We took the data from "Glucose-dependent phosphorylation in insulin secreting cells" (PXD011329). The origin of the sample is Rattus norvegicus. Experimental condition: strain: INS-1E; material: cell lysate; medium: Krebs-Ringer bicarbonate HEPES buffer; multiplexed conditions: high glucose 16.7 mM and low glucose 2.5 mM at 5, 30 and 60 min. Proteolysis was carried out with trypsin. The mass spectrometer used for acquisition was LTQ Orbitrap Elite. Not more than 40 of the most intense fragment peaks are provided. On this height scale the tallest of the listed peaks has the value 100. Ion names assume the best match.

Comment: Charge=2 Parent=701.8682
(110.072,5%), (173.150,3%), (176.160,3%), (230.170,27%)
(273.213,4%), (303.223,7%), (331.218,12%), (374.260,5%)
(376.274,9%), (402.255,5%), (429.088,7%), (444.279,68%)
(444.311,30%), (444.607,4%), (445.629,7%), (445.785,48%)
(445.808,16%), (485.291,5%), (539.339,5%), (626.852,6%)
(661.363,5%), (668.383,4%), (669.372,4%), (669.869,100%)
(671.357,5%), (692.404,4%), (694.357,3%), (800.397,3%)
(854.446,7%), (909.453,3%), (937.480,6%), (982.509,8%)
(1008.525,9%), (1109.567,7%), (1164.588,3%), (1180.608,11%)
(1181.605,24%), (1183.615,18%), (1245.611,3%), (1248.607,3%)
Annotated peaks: 376.274 is y1, 539.339 is y2, 668.383 is y3, 854.446 is y5, 331.218 is b1, 402.255 is b2, 937.480 is y6-64, 1008.525 is y7-64, 485.291 is b3-64, 671.357 is b5-64, 800.397 is b6-64, 303.223 is a1, 374.260 is a2, 669.869 is p-64(2+), 230.170 is cleaved tag
Top hit: [TMT6plex]-TAM[Oxidation]GEEYK[TMT6plex] (probable, 90%)
Calculated monoisotopic mass: 1401.7216 Da; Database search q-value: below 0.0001; Neutral mass: 1401.722 Da; Order taken from the database: G4-E5